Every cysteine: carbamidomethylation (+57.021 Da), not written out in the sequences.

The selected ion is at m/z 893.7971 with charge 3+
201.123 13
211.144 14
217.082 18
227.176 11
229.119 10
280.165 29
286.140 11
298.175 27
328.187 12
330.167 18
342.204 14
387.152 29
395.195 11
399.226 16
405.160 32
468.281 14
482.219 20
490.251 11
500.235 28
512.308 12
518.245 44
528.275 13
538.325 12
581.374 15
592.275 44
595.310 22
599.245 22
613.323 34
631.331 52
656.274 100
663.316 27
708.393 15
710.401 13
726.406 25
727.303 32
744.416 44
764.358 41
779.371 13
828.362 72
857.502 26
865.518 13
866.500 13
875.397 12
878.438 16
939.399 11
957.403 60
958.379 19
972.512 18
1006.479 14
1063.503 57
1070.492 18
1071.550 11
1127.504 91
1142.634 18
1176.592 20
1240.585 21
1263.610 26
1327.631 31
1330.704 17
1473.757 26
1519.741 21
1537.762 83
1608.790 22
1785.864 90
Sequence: STSEILLLDVAPLSLGIETAGGM(ox)M(ox)TK [99%]
Mods: oxidation on M23 and oxidation on M24
Precursor error: -2.4 ppm
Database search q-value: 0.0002
Measured neutral mass: 2678.369 Da
Ion assignments:
internal LS	201.123
internal PL	211.144
internal SE	217.082
internal IL	227.176
internal LD	229.119
internal PLS-H2O	280.165
internal DVA	286.140
internal PLS	298.175
internal LDV	328.187
internal SEI	330.167
internal LLD	342.204
b4-H2O	387.152
y3	395.195
internal LDVA	399.226
b4	405.160
internal PLSLG	468.281
a5	490.251
b5-H2O	500.235
b5	518.245
y6-CH4SO	592.275
y5	599.245
b6-H2O	613.323
b6	631.331
y6	656.274
y7-CH4SO	663.316
b7-H2O	726.406
y7	727.303
b7	744.416
y8-CH4SO	764.358
y8	828.362
b8	857.502
y9-H2O	939.399
y9	957.403
b9	972.512
y11-CH4SO	1063.503
y10	1070.492
y11	1127.504
b11	1142.634
y12-CH4SO	1176.592
y12	1240.585
y13	1327.631
y15-CH4SO	1473.757
y15-H2O	1519.741
y15	1537.762
y16	1608.790

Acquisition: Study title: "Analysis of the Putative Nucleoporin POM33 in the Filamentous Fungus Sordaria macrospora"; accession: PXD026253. The sample material stems from Sordaria macrospora. Mycelium grown 3 d in liquid BMM; anti-TagRFP-T immunoprecipitation on Protein G Dynabeads; SDS-PAGE, lanes cut into 4 pieces, tryptic in-gel digestion, C18 StageTips; nanoLC C18 94 min gradient, Q Exactive HF, top10 HCD DDA; MaxQuant LFQ. Protease for the digest: trypsin. Spectra from Q Exactive HF. Fragment peaks have been charge-reduced to 1+ wherever their charge could be determined.